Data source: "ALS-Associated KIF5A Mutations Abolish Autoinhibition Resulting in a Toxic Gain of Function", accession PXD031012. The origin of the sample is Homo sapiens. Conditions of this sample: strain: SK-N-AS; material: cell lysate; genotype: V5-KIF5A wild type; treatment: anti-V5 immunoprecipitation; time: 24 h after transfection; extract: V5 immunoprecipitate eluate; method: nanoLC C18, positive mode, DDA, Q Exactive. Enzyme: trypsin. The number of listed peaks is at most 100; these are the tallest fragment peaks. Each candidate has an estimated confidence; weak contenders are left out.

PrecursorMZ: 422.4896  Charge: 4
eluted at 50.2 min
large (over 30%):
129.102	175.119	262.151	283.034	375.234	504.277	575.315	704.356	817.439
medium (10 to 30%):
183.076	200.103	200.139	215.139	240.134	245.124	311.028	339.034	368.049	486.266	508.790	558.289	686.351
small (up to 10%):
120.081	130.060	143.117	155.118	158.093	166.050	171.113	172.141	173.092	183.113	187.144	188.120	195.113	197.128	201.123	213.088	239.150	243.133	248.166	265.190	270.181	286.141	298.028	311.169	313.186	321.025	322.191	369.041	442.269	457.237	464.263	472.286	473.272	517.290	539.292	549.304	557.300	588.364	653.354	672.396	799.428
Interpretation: AQKETIAKLEAELSR
Certainty: 0.99
PTMs: none
Formula: C72H127N21O25
Mass error: -1.1 ppm
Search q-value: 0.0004
Observed mass: 1685.929 Da
Labelled peaks: 375.234 -> y3, 262.151 -> y2, 817.439 -> y7, 704.356 -> y6, 575.315 -> y5, 175.119 -> y1, 504.277 -> y4, 200.139 -> int(AK), 508.790 -> y9(2+), 486.266 -> y4-H2O, 558.289 -> b5, 183.076 -> b2-NH3, 686.351 -> y6-H2O, 215.139 -> int(TI), 200.103 -> b2, 245.124 -> y2-NH3, 473.272 -> y8(2+), 243.133 -> int(LE), 197.128 -> int(TI-H2O), 557.300 -> y5-H2O, 442.269 -> int(AKLE), 311.169 -> b3-NH3, 799.428 -> y7-H2O, 457.237 -> b4, 464.263 -> y8-H2O(2+), 187.144 -> int(TI-CO), 201.123 -> int(LS), 188.120 -> y3(2+), 183.113 -> int(LS-H2O), 158.093 -> y1-NH3